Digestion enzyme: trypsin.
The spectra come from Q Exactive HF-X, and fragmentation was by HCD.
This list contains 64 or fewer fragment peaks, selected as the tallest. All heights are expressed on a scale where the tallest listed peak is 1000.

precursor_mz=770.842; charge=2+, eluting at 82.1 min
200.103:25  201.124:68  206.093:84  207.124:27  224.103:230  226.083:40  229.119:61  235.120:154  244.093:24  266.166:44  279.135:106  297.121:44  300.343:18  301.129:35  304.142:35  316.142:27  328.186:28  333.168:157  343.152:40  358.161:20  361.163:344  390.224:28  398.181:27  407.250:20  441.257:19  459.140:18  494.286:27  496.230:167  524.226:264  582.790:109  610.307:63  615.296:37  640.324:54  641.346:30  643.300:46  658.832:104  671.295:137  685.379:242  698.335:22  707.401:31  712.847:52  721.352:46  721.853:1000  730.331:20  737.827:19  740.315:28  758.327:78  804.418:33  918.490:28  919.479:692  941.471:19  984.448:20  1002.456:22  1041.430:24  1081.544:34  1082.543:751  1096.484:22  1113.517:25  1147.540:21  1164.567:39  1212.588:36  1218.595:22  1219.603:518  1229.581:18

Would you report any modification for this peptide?
Yes, namely phosphorylation on S2 and a heavy SILAC label on R10.

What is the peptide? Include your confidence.
GS[+79.9663]PHYFSPFR[+6.0201]PY, probability 99%

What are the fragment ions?
207.124 -> internal-PH-CO, 224.103 -> b3-H3PO4, 235.120 -> internal-PH, 279.135 -> y2, 301.129 -> internal-HY, 361.163 -> b4-H3PO4, 398.181 -> internal-PHY, 407.250 -> internal-PFR[+6.0201], 441.257 -> y3, 459.140 -> b4, 494.286 -> internal-SPFR[+6.0201], 524.226 -> b5-H3PO4, 582.790 -> b10-H3PO4^2, 610.307 -> y9^2, 658.832 -> y10^2, 671.295 -> b6-H3PO4, 685.379 -> y5, 721.853 -> precursor-H3PO4^2, 758.327 -> b7-H3PO4, 919.479 -> y7, 1002.456 -> b9-H3PO4, 1082.543 -> y8, 1164.567 -> b10-H3PO4, 1219.603 -> y9

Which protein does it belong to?
Serine/arginine-rich splicing factor 9 (SRSF9, Q13242), residues 210 to 221.

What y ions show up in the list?
y2, y3, y5, y7, y8, y9 and y10.

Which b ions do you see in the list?
b4.

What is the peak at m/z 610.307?
The m/z 610.307 peak is y9^2, meaning the last 9 residues (HYFSPFRPY), charge 2+.